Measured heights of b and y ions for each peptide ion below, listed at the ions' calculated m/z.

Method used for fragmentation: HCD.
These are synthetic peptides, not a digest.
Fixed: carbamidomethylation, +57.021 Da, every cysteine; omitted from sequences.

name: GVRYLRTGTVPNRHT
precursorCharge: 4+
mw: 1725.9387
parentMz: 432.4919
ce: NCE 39
moz: [120.066, 157.097, 257.124, 295.176, 312.664, 313.198, 335.526, 373.227, 380.207, 413.226, 423.751, 452.262, 476.262, 490.948, 502.785, 527.268, 536.634, 552.320, 589.346, 624.321, 657.867, 735.918, 804.448, 903.516, 1004.564]
I: [32, 14, 21, 2, 22, 27, 1, 24, 11, 15, 8, 48, 13, 11, 92, 44, 3, 26, 11, 100, 9, 2, 5, 3, 4]
assignment: ["y1", "b2", "y2", "b5²⁺", "y5²⁺", "b3", "b9³⁺", "b6²⁺", "y10³⁺", "y3", "b7²⁺", "b8²⁺", "b4", "b13³⁺", "b9²⁺", "y4", "b14³⁺", "b10²⁺", "b5", "y5", "b12²⁺", "b13²⁺", "b14²⁺", "b8", "b9"]

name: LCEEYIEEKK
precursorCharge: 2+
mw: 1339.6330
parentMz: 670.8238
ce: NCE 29
moz: [147.113, 274.122, 275.208, 403.165, 404.250, 532.207, 533.293, 614.282, 646.377, 695.271, 808.355, 809.440, 937.397, 938.483, 1066.440, 1067.526, 1227.556]
I: [11, 56, 18, 13, 14, 9, 22, 97, 20, 9, 3, 35, 3, 39, 3, 100, 21]
assignment: ["y1", "b2", "y2", "b3", "y3", "b4", "y4", "y9²⁺", "y5", "b5", "b6", "y6", "b7", "y7", "b8", "y8", "y9"]

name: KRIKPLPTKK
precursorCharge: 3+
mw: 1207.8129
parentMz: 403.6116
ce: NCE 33
moz: [147.113, 275.208, 312.221, 368.763, 376.255, 398.287, 473.308, 526.382]
I: [38, 23, 25, 26, 19, 24, 100, 66]
assignment: ["y1", "y2", "b5²⁺", "b6²⁺", "y3", "b3", "y4", "b4"]

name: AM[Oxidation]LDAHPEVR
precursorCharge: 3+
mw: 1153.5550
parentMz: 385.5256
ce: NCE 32
moz: [175.119, 219.080, 250.645, 274.187, 319.174, 354.693, 403.230, 412.206, 447.191, 468.749, 500.283, 542.266, 637.342, 708.379, 823.406, 936.490]
I: [9, 6, 34, 36, 13, 6, 14, 11, 3, 9, 100, 2, 7, 8, 9, 1]
assignment: ["y1", "b2", "y4²⁺", "y2", "y5²⁺", "y6²⁺", "y3", "y7²⁺", "b4", "y8²⁺", "y4", "y9²⁺", "y5", "y6", "y7", "y8"]

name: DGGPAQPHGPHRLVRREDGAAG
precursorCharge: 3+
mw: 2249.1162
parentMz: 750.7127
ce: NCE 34
moz: [147.076, 173.056, 230.077, 327.130, 398.167, 416.207, 522.283, 526.226, 600.334, 668.863, 675.306, 717.390, 745.900, 760.337, 814.430, 831.407, 862.956, 926.986, 962.504, 1011.030]
I: [4, 11, 7, 12, 31, 2, 5, 9, 3, 6, 4, 25, 22, 4, 9, 4, 100, 11, 10, 7]
assignment: ["y2", "b2", "b3", "b4", "b5", "y8²⁺", "y10²⁺", "b6", "y11²⁺", "y12²⁺", "y7", "y13²⁺", "y14²⁺", "b8", "y15²⁺", "y8", "y16²⁺", "y17²⁺", "y18²⁺", "y19²⁺"]

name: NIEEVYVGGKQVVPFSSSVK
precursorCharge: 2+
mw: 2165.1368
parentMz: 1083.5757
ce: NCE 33
moz: [147.113, 228.134, 246.181, 333.213, 357.177, 420.245, 486.219, 507.277, 585.288, 654.346, 660.370, 709.904, 748.351, 751.398, 791.435, 840.970, 847.420, 850.467, 905.491, 949.535, 970.012, 1077.594, 1205.689, 1217.616, 1262.710, 1316.684, 1319.732, 1415.753, 1418.800, 1581.864]
I: [3, 22, 3, 5, 16, 7, 37, 9, 25, 1, 1, 3, 13, 100, 8, 3, 6, 15, 6, 8, 7, 11, 2, 4, 8, 6, 38, 10, 15, 10]
assignment: ["y1", "b2", "y2", "y3", "b3", "y4", "b4", "y5", "b5", "y6", "y13²⁺", "y14²⁺", "b6", "y7", "y15²⁺", "y16²⁺", "b7", "y8", "y17²⁺", "y9", "y18²⁺", "y10", "y11", "b11", "y12", "b12", "y13", "b13", "y14", "y15"]

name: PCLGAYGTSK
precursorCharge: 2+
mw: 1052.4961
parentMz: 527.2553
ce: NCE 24
moz: [147.113, 234.145, 258.091, 335.193, 342.172, 371.175, 392.214, 428.196, 478.729, 499.233, 555.277, 626.314, 662.297, 683.336, 796.420, 820.366, 907.398, 956.451]
I: [9, 10, 100, 3, 1, 36, 10, 4, 19, 8, 12, 9, 5, 63, 88, 2, 3, 40]
assignment: ["y1", "y2", "b2", "y3", "y7²⁺", "b3", "y4", "b4", "y9²⁺", "b5", "y5", "y6", "b6", "y7", "y8", "b8", "b9", "y9"]

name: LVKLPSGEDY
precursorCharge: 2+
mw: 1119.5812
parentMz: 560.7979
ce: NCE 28
moz: [182.081, 213.160, 297.108, 341.255, 348.226, 412.747, 426.151, 454.339, 470.261, 483.172, 504.256, 551.392, 570.204, 638.424, 667.257, 695.445, 780.341, 824.488, 908.436, 939.515, 1007.504]
I: [44, 33, 44, 9, 1, 2, 1, 32, 9, 2, 1, 3, 4, 3, 48, 3, 23, 16, 100, 28, 18]
assignment: ["y1", "b2", "y2", "b3", "b7²⁺", "b8²⁺", "y3", "b4", "b9²⁺", "y4", "y9²⁺", "b5", "y5", "b6", "y6", "b7", "y7", "b8", "y8", "b9", "y9"]

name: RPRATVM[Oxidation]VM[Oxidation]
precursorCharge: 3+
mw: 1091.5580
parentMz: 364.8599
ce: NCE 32
moz: [166.053, 205.635, 241.153, 254.161, 265.122, 291.677, 341.211, 410.262, 414.729, 464.263, 681.415, 828.451]
I: [52, 5, 3, 3, 5, 21, 100, 3, 64, 6, 9, 3]
assignment: ["y1", "b3²⁺", "b4²⁺", "b2", "y2", "b5²⁺", "b6²⁺", "b3", "b7²⁺", "b8²⁺", "b6", "b7"]

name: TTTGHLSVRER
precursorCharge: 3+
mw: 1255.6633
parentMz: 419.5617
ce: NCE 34
moz: [175.119, 203.103, 323.685, 380.227, 399.211, 448.757, 477.262, 477.267, 527.791, 578.315, 646.363]
I: [15, 12, 6, 10, 6, 22, 50, 50, 100, 31, 6]
assignment: ["y1", "b2", "y5²⁺", "y6²⁺", "b8²⁺", "y7²⁺", "b9²⁺", "y8²⁺", "y9²⁺", "y10²⁺", "y5"]

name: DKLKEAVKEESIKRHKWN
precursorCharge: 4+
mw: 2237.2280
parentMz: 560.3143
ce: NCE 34
moz: [133.061, 244.129, 319.140, 343.198, 357.213, 392.732, 434.749, 447.235, 456.779, 485.308, 485.600, 491.291, 518.623, 521.301, 534.807, 542.302, 552.321, 585.316, 585.822, 598.007, 599.328, 614.351, 628.015, 629.338, 640.706, 663.849, 665.709, 685.388, 702.732, 727.897, 740.395, 777.431, 784.456, 812.950, 868.490, 877.471, 941.518]
I: [100, 41, 20, 5, 26, 3, 3, 11, 7, 5, 23, 3, 7, 11, 17, 17, 22, 11, 3, 4, 26, 10, 51, 5, 17, 72, 59, 14, 8, 51, 8, 9, 15, 15, 10, 29, 4]
assignment: ["y1", "b2", "y2", "b6²⁺", "b3", "b7²⁺", "y6²⁺", "y3", "b8²⁺", "b4", "y11³⁺", "y7²⁺", "y12³⁺", "b9²⁺", "y8²⁺", "y13³⁺", "b14³⁺", "y14³⁺", "b10²⁺", "b15³⁺", "y9²⁺", "b5", "y15³⁺", "b11²⁺", "b16³⁺", "y10²⁺", "y16³⁺", "b6", "b17³⁺", "y11²⁺", "y5", "y12²⁺", "b7", "y13²⁺", "y6", "y14²⁺", "y15²⁺"]